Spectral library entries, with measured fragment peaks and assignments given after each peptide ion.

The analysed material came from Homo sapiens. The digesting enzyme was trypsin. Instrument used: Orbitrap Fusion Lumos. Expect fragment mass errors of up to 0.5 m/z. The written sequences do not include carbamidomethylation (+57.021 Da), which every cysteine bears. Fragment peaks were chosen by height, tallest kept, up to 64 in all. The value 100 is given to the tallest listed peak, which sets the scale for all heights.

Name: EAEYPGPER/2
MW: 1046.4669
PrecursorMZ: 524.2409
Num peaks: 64
102.1 8 a1
110.1 4
120.1 4
129.2 17
130.1 8
136.1 39 imm. Y
147.1 5
155.1 7
159.0 8
173.1 12 a2
175.2 12 y1
183.1 15 b2-H2O
187.1 4
197.1 4
199.1 3
200.2 4
201.1 19 b2
209.1 4
227.1 3
233.1 3
247.1 4
265.1 5
278.3 26 y5^2
284.1 6
293.1 7
312.2 18 b3-H2O
330.1 14 b3
351.1 3
359.4 8
360.2 4
373.2 4
374.3 3
401.2 5 y3
402.1 3
411.9 4
458.2 17 y4
459.2 3 y4 M+1
461.1 4
474.3 5
514.9 6
515.6 11
538.2 5 y5-NH3
555.2 100 y5
556.2 30 y5 M+1
585.2 4
652.3 3
678.4 4
688.4 4
692.3 3
718.3 17 y6
719.3 7 y6 M+1
733.4 3
793.3 4
803.3 4
819.4 3
820.3 5
822.4 6
847.3 14 y7
848.3 7 y7 M+1
858.3 3
860.4 3
918.4 9 y8
919.4 4 y8 M+1
947.4 4
Certainty: 99%